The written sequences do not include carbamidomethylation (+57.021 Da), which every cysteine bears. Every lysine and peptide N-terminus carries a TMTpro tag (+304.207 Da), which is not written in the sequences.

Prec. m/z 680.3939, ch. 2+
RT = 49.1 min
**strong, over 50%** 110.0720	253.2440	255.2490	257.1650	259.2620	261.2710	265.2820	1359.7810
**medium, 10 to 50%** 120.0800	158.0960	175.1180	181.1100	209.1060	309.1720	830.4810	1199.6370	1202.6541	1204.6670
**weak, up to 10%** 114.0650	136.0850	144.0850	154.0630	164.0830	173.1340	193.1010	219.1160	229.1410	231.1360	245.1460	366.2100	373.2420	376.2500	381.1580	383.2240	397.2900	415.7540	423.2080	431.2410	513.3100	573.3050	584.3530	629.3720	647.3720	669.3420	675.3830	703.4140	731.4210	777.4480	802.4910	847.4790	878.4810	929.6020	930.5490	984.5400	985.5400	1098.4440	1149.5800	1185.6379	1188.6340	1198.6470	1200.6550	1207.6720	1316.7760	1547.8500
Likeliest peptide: AHAFVVQQR 99%
Error: -0.8 ppm; Intensity explained: 28%; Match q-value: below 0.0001; Observed mass: 1358.773 Da; Stretches of unproven order: none
Peak labels: 110.0720: Imm-H, 120.0800: Imm-F, 175.1180: y1, 366.2100: b4++, 376.2500: b1, 415.7540: b5++, 431.2410: y3, 513.3100: b2, 584.3530: b3, 629.3720: y5, 731.4210: b4, 802.4910: a5, 830.4810: b5, 847.4790: y7, 984.5400: y8, 1359.7810: precursor

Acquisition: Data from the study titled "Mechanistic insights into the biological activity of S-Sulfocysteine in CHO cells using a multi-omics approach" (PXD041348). This one is from Cricetulus griseus. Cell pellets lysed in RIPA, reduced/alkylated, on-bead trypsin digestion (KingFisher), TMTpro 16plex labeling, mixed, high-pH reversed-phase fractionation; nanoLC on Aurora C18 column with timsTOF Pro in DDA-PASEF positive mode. Experimental condition: run type: fraction series; strain: CHO-K1 GS; material: cells; extract: tryptic peptides, high pH reversed-phase fraction; fraction: fraction 4. Peptides were produced with trypsin as the protease. Acquired on timsTOF Pro.